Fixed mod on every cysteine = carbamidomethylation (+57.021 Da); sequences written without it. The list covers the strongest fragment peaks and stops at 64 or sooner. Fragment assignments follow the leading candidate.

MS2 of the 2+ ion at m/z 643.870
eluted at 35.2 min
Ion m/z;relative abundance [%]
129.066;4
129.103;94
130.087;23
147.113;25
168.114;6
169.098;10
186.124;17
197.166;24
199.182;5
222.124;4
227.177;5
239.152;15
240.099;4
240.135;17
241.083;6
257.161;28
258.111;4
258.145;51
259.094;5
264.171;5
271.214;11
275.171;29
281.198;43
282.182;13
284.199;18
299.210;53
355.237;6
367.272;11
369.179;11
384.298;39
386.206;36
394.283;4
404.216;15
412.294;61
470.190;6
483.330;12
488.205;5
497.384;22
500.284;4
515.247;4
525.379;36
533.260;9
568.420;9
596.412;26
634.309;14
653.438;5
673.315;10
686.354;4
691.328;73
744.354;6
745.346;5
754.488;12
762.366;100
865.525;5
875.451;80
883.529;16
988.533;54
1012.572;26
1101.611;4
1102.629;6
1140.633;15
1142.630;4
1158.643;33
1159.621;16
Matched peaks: 147.113 is y1 +K | 275.171 is y2 +Q | 404.216 is y3 +E | 533.260 is y4 +E | 634.309 is y5 +T | 691.328 is y6 +G | 762.366 is y7 +A | 875.451 is y8 +L | 988.533 is y9 +I | 1101.611 is y10 +I | 1158.643 is y11 +G | 186.124 is b2 +KG | 299.210 is b3 +I | 412.294 is b4 +I | 525.379 is b5 +L | 596.412 is b6 +A | 653.438 is b7 +G | 754.488 is b8 +T | 883.529 is b9 +E | 1012.572 is b10 +E | 1140.633 is b11 +Q | 129.103 is y1-18 | 130.087 is y1-17 | 257.161 is y2-18 | 258.145 is y2-17 | 386.206 is y3-18 | 515.247 is y4-18 | 673.315 is y6-18 | 744.354 is y7-18 | 745.346 is y7-17 | 168.114 is b2-18 | 169.098 is b2-17 | 281.198 is b3-18 | 282.182 is b3-17 | 394.283 is b4-18 | 865.525 is b9-18 | 271.214 is a3 | 384.298 is a4 | 497.384 is a5 | 568.420 is a6 | 129.066 is int(AG) | 199.182 is int(II-28) | 227.177 is int(II) | 240.099 is int(EQ-18) | 241.083 is int(EE-18) | 258.111 is int(EQ) | 259.094 is int(EE) | 284.199 is int(GII) | 355.237 is int(ILAG)
Call: KGIILAGTEEQK, 0.99
PTMs: none
Molecular formula: C56H99N15O19
Intensity explained: 89%
Bond coverage: 11 of 11
From protein: Complex I assembly factor ACAD9, mitochondrial (ACAD9, Q9H845)
Precursor neutral mass: 1285.725 Da

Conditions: Sample from Homo sapiens. Fragmentation method: HCD.